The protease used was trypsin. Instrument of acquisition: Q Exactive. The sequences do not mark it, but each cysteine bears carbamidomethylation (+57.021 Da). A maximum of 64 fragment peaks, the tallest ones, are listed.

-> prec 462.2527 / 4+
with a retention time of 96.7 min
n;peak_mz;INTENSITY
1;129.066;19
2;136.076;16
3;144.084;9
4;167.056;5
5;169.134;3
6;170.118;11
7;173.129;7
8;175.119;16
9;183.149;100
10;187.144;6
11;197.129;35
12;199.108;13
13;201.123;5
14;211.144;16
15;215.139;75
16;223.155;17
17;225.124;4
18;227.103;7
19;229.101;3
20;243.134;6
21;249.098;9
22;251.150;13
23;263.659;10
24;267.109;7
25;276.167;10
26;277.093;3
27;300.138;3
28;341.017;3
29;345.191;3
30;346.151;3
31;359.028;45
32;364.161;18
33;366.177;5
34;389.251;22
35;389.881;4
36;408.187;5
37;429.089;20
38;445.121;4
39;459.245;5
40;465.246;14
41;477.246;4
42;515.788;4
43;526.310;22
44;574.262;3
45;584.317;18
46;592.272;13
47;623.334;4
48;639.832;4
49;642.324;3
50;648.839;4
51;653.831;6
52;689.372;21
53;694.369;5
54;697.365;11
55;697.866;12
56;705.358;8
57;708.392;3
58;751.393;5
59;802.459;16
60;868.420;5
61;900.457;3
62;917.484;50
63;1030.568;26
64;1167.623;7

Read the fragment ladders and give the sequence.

Precursor m/z 462.2527, charge 4+, neutral mass 1844.982 Da.

The y-ion series, read from the C-terminus, with a start of 19.018 (water plus a proton):
y1 175.119: +156.101 = R
y2 276.167: +101.048 = T
y3 389.251: +113.084 = L/I
y4 526.310: +137.059 = H
y5 689.372: +163.062 = Y
y6 802.459: +113.087 = L/I
y7 917.484: +115.025 = D
y8 1030.568: +113.084 = L/I
y9 1167.623: +137.055 = H
Last y ion to MH+: 678.37 = a gap that this step does not resolve

Partial sequence: <678.37>HLDLYHLTR. Any L could be I.

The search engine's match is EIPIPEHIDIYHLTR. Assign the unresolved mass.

678.37 = EIPIPE (calculated 678.359)
Total: 1844.978 Da calculated, 1844.982 Da from the precursor.

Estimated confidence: confident
Fragment matches: 136.076 imm(Y), 175.119 y1, 183.149 int(IP-CO), 199.108 int(PE-CO), 211.144 int(IP), 215.139 a2, 223.155 int(HI-CO), 225.124 b2-H2O, 227.103 int(PE), 243.134 b2, 249.098 int(EH-H2O), 251.150 int(HI), 263.659 y4++, 267.109 int(EH), 276.167 y2, 345.191 y5++, 346.151 int(PEH-H2O), 364.161 int(PEH), 366.177 int(HID), 389.251 y3, 389.881 y9+++, 459.245 y7++, 465.246 y11+++, 477.246 int(IPEH), 515.788 y8++, 526.310 y4, 584.317 y9++, 592.272 int(PEHID), 639.832 y10-H2O++, 648.839 y10++, 689.372 y5, 697.365 y11++, 697.866 y11++ iso1, 705.358 int(PEHIDI), 802.459 y6, 900.457 y7-NH3, 917.484 y7, 1030.568 y8, 1167.623 y9